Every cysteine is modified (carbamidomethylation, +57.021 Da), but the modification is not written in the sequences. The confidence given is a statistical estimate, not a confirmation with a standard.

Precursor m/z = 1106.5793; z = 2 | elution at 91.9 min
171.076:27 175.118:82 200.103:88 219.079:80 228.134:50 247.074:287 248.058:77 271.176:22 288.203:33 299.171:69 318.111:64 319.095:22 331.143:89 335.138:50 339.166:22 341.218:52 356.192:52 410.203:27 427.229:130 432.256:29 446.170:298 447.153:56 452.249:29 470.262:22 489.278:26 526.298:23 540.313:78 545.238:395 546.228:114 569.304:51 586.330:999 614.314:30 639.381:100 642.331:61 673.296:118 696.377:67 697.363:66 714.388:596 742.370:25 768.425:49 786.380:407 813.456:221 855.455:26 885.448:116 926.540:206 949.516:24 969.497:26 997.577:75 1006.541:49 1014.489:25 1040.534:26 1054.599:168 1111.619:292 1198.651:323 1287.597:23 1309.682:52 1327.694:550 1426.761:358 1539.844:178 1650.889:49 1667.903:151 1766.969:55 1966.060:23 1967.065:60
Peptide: RMLIEQLENFLDEIHRR
Chance of being right: 30%
Explained peaks: y1 (175.118)

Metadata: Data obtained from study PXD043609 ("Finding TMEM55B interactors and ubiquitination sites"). The sample derives from Homo sapiens. Experimental condition: strain: U2OS; material: cells; genotype: overexpression of TMEM55B-GFP; extract: GFP immunoprecipitation, gel bands. Proteolysis was carried out with trypsin. Precursors were fragmented using HCD; instrument: Orbitrap Fusion Lumos.